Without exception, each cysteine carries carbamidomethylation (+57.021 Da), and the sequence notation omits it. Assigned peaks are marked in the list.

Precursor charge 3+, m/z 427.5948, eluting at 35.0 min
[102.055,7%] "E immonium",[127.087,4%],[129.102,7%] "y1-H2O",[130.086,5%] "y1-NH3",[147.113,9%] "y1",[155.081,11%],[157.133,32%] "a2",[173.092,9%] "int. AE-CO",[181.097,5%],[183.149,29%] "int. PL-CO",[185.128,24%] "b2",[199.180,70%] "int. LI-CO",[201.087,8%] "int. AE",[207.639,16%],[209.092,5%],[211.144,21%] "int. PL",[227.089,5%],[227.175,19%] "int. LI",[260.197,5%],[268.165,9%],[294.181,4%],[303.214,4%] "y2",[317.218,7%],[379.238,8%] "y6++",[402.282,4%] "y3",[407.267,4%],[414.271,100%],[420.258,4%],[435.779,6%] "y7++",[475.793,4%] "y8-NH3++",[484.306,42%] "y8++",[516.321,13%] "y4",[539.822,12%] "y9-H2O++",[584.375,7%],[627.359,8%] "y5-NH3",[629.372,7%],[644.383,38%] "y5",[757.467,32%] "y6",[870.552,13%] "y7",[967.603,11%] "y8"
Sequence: LAEPLIQNVRK
Confidence: very high
Also possible: none
Formula: C57H101N17O16
Monoisotopic mass: 1279.7612 Da
Intensity explained: 69%
Source protein: Carbamoyl-phosphate synthase [ammonia], mitochondrial (CPS1, P31327)
Taxon: Homo sapiens
Neutral mass: 1279.763 Da
Stretches of unproven order: L1-A2

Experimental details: The sample was prepared from Homo sapiens. Tandem mass spectra were obtained by HCD.